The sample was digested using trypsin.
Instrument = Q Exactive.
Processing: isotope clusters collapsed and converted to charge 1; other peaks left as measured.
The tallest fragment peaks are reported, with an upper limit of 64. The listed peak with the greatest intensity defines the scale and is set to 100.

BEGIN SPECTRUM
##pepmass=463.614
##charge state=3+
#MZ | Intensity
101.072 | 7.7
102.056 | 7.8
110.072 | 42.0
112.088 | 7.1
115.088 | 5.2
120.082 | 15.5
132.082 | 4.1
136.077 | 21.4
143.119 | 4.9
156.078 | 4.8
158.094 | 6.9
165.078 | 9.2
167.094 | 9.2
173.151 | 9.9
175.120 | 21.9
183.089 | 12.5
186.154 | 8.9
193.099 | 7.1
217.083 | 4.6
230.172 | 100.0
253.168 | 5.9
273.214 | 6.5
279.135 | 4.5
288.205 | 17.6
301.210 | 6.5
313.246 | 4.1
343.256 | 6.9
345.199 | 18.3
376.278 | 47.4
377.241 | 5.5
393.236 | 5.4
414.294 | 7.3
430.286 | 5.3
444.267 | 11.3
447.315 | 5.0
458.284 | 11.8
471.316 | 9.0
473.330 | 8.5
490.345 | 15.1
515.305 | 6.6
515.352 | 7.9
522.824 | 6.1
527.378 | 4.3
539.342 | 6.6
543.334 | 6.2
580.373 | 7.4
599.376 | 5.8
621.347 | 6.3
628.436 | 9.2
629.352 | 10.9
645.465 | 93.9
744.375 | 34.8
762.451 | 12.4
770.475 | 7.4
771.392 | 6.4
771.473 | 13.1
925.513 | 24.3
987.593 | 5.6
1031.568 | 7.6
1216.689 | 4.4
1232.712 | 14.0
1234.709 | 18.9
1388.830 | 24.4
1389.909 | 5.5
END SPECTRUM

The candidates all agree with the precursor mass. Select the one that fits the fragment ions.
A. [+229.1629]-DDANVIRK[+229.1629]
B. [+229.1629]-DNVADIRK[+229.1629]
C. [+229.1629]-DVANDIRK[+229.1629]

Candidate C. Matched b and y ions by option: 5 for A, 6 for B and 8 for C.

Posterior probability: 99%
Fragment assignments:
376.278 → y1
645.465 → y3
522.824 → y7(2+)
345.199 → b1
444.267 → b2
515.305 → b3
629.352 → b4
744.375 → b5
515.352 → y2-NH3
628.436 → y3-NH3
1388.830 → p
112.088 → immonium R-NH3
230.172 → tag ion